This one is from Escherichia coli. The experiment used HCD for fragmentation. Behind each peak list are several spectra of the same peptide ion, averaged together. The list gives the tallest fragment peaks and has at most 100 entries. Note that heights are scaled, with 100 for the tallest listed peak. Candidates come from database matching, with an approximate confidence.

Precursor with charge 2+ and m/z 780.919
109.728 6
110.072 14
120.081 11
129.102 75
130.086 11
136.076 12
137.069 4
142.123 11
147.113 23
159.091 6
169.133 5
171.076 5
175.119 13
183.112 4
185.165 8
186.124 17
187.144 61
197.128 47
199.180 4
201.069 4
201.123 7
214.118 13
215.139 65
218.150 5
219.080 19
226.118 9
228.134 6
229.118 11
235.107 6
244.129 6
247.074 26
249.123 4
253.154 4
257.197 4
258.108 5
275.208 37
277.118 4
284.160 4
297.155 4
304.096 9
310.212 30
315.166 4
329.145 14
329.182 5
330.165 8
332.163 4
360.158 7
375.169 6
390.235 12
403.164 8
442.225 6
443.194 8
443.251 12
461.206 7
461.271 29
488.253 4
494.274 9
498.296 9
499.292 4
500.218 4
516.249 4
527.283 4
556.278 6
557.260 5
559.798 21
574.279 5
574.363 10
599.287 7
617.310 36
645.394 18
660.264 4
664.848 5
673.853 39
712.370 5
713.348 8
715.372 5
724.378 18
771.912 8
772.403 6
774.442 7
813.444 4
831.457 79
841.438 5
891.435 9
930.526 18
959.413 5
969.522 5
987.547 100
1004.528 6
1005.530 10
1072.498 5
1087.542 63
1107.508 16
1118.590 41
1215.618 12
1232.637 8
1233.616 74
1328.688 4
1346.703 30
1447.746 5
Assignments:
m/z 147.113: y1
m/z 275.208: y2
m/z 390.235: y3
m/z 461.271: y4
m/z 645.394: y6
m/z 774.442: y7
m/z 831.457: y8
m/z 930.526: y9
m/z 987.547: y10
m/z 494.274: y10^2+
m/z 1118.590: y11
m/z 559.798: y11^2+
m/z 1233.616: y12
m/z 617.310: y12^2+
m/z 1346.703: y13
m/z 673.853: y13^2+
m/z 1447.746: y14
m/z 724.378: y14^2+
m/z 215.139: b2
m/z 443.251: b4
m/z 129.102: y1-H2O
m/z 130.086: y1-NH3
m/z 257.197: y2-H2O
m/z 813.444: y8-H2O
m/z 1328.688: y13-H2O
m/z 664.848: y13-H2O^2+
m/z 715.372: y14-H2O^2+
m/z 197.128: b2-H2O
m/z 310.212: b3-H2O
m/z 556.278: b5-H2O
m/z 557.260: b5-NH3
m/z 712.370: b7-H2O
m/z 713.348: b7-NH3
m/z 187.144: a2
m/z 771.912: precursor-H2O^2+
m/z 772.403: precursor-NH3^2+
m/z 201.123: int. LN[Deamidated]-CO
m/z 214.118: int. GVG
m/z 219.080: int. N[Deamidated]M-CO
m/z 229.118: int. LN[Deamidated]
m/z 244.129: int. DK
m/z 247.074: int. N[Deamidated]M
m/z 258.108: int. GEA
m/z 304.096: int. N[Deamidated]MG
m/z 315.166: int. ADK
m/z 330.165: int. TLN[Deamidated]
m/z 360.158: int. LN[Deamidated]M
m/z 403.164: int. N[Deamidated]MGV
m/z 461.206: int. TLN[Deamidated]M
Best candidate: ITLN[Deamidated]MGVGEAIADKK, 0.99
Share of listed intensity explained: 72% | Species: Escherichia coli